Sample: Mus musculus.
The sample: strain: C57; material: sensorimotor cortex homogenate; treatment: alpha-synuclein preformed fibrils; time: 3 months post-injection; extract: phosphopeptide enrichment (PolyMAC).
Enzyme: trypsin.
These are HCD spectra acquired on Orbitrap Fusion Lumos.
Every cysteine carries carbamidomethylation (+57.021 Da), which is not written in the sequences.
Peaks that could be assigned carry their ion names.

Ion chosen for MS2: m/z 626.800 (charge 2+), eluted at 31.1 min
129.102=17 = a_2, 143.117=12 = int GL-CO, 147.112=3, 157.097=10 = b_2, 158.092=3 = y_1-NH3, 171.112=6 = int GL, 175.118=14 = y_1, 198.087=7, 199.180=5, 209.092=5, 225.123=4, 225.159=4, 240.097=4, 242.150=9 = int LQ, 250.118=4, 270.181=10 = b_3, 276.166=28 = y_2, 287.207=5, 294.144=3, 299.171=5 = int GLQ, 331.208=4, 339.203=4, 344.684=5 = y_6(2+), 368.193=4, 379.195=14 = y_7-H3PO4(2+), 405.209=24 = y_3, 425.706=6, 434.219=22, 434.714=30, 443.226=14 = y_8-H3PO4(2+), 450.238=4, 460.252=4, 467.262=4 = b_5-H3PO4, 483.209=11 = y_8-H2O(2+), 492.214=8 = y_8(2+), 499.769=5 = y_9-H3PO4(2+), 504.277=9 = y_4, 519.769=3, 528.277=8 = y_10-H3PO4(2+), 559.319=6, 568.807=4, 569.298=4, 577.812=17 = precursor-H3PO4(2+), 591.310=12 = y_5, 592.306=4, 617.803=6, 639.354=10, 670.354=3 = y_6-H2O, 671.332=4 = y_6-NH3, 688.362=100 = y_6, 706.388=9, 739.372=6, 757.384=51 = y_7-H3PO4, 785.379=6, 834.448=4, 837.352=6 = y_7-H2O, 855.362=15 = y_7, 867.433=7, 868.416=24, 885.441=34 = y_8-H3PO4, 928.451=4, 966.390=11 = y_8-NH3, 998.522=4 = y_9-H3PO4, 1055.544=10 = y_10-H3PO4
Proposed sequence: VGLQS(+79.97)PSVETR
Match confidence: firm, 99%
Mods: phosphorylation on S5; Elemental formula: C49H86N15O21P; Calculated monoisotopic mass: 1251.5860 Da; Share of listed intensity explained: 69%; Cleavages seen: 9 of 10; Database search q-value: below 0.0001; From protein: Cullin-9 (Cul9, Q80TT8); Protein positions: 2436-2446; Organism: Mus musculus; Observed mass: 1251.585 Da; Residues the ladder does not order: V1-G2